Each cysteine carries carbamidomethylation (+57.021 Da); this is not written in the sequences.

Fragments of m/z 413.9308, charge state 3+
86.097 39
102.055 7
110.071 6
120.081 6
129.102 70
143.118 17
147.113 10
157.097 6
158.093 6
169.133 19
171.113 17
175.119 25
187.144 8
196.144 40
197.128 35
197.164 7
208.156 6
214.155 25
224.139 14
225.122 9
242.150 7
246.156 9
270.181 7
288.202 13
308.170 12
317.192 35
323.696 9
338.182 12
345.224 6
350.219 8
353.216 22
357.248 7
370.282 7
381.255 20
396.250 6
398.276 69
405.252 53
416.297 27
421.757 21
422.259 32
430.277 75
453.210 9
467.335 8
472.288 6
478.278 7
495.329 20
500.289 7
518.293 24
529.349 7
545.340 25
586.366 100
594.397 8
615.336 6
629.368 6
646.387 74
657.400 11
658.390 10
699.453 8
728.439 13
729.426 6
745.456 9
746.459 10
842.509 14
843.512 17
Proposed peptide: KLGVPVTELRK (99%)
Mods: none
Precursor error: -0.4 ppm
Explained intensity: 36%
Bonds covered: 6 of 10
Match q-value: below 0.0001
Neutral mass: 1238.771 Da
Peak assignments:
147.113 → y1
416.297 → y3
545.340 → y4
646.387 → y5
323.696 → y5^2+
745.456 → y6
842.509 → y7
421.757 → y7^2+
398.276 → b4
495.329 → b5
594.397 → b6
129.102 → y1-H2O
370.282 → a4
467.335 → a5
270.181 → int LGV
353.216 → int GVPV
86.097 → imm(L/I)
102.055 → imm(E)

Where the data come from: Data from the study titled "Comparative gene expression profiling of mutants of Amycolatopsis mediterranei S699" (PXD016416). Sample organism: Amycolatopsis mediterranei S699. Proteome profiling compares wild type Amycolatopsis mediterranei S699 with the mutant DCO#34, which produces 24-desmethylrifamycin B, at 42 h and 96 h of growth to study how rifamycin and its analog are made. A strain that does not produce the analog serves as negative control. Sample details: material: cells. Cleaved with trypsin. Analysis was carried out on Q Exactive.